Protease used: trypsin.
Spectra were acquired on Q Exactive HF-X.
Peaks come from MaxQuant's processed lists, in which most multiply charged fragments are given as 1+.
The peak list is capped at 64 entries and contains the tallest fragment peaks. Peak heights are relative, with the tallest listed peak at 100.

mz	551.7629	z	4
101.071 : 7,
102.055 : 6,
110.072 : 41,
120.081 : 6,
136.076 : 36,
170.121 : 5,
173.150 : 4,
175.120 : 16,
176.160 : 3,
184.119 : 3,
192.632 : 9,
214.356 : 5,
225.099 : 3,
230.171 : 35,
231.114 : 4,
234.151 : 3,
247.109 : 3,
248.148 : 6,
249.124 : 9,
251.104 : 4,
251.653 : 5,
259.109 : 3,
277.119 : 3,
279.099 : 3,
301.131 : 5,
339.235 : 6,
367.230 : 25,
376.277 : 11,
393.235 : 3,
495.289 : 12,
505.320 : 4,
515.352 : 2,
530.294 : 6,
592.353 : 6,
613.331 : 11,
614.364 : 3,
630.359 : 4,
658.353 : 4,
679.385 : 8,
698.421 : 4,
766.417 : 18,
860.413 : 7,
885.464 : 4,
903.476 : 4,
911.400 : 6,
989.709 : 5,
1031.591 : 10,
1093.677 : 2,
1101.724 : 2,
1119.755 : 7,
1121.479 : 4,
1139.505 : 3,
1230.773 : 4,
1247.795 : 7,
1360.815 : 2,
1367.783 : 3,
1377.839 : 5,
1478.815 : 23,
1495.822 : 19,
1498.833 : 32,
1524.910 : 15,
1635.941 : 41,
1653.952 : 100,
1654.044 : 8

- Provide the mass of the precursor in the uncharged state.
  Neutral mass = 4 × (m/z − 1.00728) = 2203.022 Da.

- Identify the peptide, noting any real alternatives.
  - [TMT6plex]-HQYSDYDYHSSSEK[TMT6plex] - firm

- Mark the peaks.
  Q immonium = 101.071; E immonium = 102.055; H immonium = 110.072; Y immonium = 136.076; b1^2 = 184.119; whole tag = 230.171; b2^2 = 248.148; a1 = 339.235; b1 = 367.230; y1 = 376.277; b2 = 495.289; y2 = 505.320; y3 = 592.353; a3 = 630.359; b3 = 658.353; y4 = 679.385; y5 = 766.417; b5 = 860.413; y6-H2O = 885.464; y6 = 903.476; b7-NH3 = 1121.479

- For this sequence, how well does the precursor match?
  Against the calculated m/z of 551.7629, the error is +0.1 ppm.

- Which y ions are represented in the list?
  y1, y2, y3, y4, y5 and y6.